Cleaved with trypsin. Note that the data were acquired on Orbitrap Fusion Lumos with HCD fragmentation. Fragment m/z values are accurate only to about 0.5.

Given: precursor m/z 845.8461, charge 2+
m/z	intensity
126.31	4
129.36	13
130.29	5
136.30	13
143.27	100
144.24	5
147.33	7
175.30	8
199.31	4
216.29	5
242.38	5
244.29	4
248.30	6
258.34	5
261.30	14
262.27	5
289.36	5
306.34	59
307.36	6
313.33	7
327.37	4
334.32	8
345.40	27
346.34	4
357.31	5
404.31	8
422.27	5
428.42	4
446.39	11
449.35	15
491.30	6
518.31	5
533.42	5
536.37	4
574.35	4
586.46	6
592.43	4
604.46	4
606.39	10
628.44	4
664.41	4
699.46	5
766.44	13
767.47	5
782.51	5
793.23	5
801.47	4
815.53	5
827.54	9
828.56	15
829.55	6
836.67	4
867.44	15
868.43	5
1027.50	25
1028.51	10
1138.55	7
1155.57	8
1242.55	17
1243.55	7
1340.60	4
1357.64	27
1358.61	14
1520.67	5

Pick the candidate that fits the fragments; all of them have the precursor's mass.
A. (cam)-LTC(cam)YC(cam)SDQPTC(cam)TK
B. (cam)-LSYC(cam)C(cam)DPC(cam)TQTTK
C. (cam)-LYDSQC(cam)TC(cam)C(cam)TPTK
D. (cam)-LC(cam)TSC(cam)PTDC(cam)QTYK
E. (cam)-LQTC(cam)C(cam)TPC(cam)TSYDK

Pick C, (cam)-LYDSQC(cam)TC(cam)C(cam)TPTK. Number of matched b and y ions: 4 for A, 4 for B, 16 for C, 4 for D and 3 for E.

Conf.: very likely, 85%
Interpreted peaks: [(147.33, "y1"), (248.30, "y2"), (345.40, "y3"), (446.39, "y4"), (606.39, "y5"), (766.44, "y6"), (867.44, "y7"), (1027.50, "y8"), (1155.57, "y9"), (1242.55, "y10"), (1357.64, "y11"), (1520.67, "y12"), (334.32, "b2"), (449.35, "b3"), (536.37, "b4"), (664.41, "b5"), (327.37, "y3-H2O"), (428.42, "y4-H2O"), (1138.55, "y9-NH3"), (1340.60, "y11-NH3"), (518.31, "b4-H2O"), (143.27, "a1"), (306.34, "a2"), (136.30, "immonium Y"), (767.47, "y6 13C"), (868.43, "y7 13C"), (1028.51, "y8 13C"), (1243.55, "y10 13C"), (1358.61, "y11 13C")]